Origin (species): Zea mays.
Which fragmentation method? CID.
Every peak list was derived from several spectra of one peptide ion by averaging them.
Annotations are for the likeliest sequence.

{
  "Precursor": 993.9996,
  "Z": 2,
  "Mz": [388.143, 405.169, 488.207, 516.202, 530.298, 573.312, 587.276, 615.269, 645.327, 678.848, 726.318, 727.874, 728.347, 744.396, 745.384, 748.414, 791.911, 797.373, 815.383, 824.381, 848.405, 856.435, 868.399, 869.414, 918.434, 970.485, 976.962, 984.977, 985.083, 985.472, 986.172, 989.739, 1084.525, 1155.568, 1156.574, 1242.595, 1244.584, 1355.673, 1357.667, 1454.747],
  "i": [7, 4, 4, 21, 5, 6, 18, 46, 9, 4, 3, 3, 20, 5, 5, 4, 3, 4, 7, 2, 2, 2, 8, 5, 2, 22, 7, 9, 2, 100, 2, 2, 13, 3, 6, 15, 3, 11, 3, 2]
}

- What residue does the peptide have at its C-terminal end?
  Lysine, i.e. K.

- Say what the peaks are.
  530.298 y_4, 645.327 y_5, 744.396 y_6, 970.485 y_8, 1084.525 y_9, 1155.568 y_10, 1242.595 y_11, 1355.673 y_12, 1454.747 y_13, 727.874 y_13++, 791.911 y_14++, 856.435 y_15++, 405.169 b_3, 745.384 b_6, 388.143 b_3-NH3, 516.202 b_4-NH3, 615.269 b_5-NH3, 728.347 b_6-NH3, 815.383 b_7-NH3, 984.977 prec-H2O++, 985.472 prec-NH3++

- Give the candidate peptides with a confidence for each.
  #1 QFEQVLSANPEVDHFVK - 99%

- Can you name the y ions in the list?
  y4, y5, y6, y8, y9, y10, y11, y12, y13, y14 and y15.